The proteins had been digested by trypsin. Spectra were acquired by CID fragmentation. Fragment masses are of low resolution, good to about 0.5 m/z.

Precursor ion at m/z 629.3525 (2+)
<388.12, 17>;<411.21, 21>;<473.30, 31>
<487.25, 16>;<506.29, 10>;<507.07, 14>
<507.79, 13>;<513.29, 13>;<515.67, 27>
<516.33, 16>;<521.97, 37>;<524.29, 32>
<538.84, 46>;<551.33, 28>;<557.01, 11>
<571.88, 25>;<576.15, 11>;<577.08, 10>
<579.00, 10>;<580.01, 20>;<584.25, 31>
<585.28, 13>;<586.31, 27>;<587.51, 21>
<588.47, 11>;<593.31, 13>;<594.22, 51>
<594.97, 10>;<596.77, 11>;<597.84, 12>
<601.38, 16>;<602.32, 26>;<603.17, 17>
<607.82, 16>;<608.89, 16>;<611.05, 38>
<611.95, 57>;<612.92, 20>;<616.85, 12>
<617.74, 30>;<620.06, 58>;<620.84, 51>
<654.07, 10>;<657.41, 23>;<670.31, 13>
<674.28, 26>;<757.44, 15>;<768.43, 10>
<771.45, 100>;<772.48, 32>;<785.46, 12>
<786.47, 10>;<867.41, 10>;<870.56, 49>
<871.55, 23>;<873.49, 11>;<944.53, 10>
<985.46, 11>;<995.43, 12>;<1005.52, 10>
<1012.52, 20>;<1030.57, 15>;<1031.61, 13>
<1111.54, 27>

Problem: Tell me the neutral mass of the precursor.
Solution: From (m/z − 1.00728) × 2 we get 1256.690 Da.

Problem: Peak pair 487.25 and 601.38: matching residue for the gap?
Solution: The spacing comes out at 114.13. That corresponds to asparagine (N), residue mass 114.04.

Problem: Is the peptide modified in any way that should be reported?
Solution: Yep: carbamidomethylation on C4.

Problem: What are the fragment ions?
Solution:
m/z 473.30: y4
m/z 586.31: y5 +L
m/z 657.41: y6 +A
m/z 771.45: y7 +N
m/z 870.56: y8 +V
m/z 1030.57: y9 +C(cam)
m/z 551.33: y10++ +A
m/z 580.01: y11++ +G
m/z 388.12: b4
m/z 487.25: b5 +V
m/z 601.38: b6 +N
m/z 785.46: b8 +AL
m/z 1012.52: b10 +NL
m/z 1111.54: b11 +V
m/z 584.25: b6-NH3
m/z 995.43: b10-NH3
m/z 620.06: prec-H2O++
m/z 585.28: b6-NH3 isotope
m/z 772.48: y7 isotope
m/z 871.55: y8 isotope

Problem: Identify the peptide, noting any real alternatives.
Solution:
1) VGAC(cam)VNALNLVK (secure)